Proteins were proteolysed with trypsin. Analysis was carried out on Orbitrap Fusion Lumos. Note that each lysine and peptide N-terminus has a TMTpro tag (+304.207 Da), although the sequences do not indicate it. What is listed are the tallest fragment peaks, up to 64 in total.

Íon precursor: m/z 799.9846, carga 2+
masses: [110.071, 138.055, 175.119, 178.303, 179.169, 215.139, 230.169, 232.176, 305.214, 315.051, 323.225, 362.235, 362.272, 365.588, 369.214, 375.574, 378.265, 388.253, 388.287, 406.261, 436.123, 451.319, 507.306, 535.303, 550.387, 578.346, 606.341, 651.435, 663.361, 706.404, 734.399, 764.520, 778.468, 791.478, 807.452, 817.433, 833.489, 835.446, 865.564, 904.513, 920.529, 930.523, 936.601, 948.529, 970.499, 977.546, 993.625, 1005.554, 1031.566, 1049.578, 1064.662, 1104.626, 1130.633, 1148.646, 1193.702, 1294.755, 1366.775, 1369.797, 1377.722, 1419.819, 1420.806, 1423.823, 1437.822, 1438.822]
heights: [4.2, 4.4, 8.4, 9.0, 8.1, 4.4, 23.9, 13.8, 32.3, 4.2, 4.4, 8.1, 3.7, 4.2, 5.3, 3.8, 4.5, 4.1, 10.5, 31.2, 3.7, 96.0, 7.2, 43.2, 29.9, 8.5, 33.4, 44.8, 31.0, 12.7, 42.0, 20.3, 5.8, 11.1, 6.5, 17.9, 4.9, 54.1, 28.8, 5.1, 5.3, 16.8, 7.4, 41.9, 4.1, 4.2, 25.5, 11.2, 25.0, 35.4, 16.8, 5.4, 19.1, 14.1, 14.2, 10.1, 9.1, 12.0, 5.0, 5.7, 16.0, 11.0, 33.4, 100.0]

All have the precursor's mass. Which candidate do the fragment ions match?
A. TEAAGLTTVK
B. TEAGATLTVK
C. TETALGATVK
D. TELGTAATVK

B
Ion types: b and y; matched: 14 for A, 18 for B, 10 for C and 10 for D.

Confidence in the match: firm, 99%
Assigned peaks:
* 451.319 = y1
* 835.446 = b6
* 651.435 = y3
* 535.303 = b2
* 734.399 = b5
* 948.529 = b7
* 1049.578 = b8
* 606.341 = b3
* 305.214 = whole tag
* 406.261 = b1
* 663.361 = b4
* 550.387 = y2
* 865.564 = y5
* 993.625 = y7
* 1031.566 = b8-H2O
* 764.520 = y4
* 1130.633 = b9-H2O
* 817.433 = b6-H2O
* 930.523 = b7-H2O
* 1064.662 = y8
* 1193.702 = y9
* 1148.646 = b9
* 706.404 = a5
* 578.346 = a3
* 936.601 = y6
* 507.306 = a2
* 807.452 = a6
* 920.529 = a7
* 378.265 = a1
* 215.139 = int(TL)